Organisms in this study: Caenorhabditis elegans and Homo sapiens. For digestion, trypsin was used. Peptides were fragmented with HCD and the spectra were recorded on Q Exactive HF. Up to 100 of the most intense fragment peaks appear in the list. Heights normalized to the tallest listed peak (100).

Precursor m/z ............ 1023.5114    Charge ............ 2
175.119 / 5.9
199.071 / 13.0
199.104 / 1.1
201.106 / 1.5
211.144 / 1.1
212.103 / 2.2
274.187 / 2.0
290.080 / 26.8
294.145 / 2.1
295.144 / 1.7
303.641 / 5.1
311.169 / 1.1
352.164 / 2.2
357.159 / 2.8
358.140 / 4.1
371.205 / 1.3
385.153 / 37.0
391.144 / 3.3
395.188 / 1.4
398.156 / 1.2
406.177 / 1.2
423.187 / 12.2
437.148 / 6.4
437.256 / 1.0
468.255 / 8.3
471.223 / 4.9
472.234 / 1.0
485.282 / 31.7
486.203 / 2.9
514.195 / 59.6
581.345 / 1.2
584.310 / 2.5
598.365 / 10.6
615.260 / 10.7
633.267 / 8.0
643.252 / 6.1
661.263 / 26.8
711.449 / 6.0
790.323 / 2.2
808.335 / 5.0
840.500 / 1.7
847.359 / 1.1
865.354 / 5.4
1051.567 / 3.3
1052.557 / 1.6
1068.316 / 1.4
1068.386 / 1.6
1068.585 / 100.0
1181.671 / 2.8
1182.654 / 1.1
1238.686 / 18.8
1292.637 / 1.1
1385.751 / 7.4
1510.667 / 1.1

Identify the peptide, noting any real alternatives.
[-17.0265]-QLC[+57.0215]EFFGIPMEILPNVR (99%)

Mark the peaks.
y(1) = 175.119; int(IP) = 211.144; int(PN) = 212.103; y(2) = 274.187; int(C[+57.0215]E) = 290.080; int(FF) = 295.144; int(PNV) = 311.169; int(FFG) = 352.164; a(3) = 357.159; int(PME) = 358.140; y(3)-NH3 = 371.205; b(3) = 385.153; int(C[+57.0215]EF) = 437.148; y(4)-NH3 = 468.255; int(IPME) = 471.223; y(4) = 485.282; a(4) = 486.203; b(4) = 514.195; y(5)-NH3 = 581.345; int(PMEIL) = 584.310; y(5) = 598.365; a(5) = 633.267; b(5)-H2O = 643.252; b(5) = 661.263; y(6) = 711.449; b(6)-H2O = 790.323; b(6) = 808.335; y(7) = 840.500; b(7) = 865.354; y(9)-NH3 = 1051.567; y(9) = 1068.585; y(10) = 1181.671; y(11) = 1238.686; y(12) = 1385.751

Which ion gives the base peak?
m/z 1068.585 is identified as y(9), representing the last 9 residues (PMEILPNVR), charge 1+.

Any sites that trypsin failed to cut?
None present.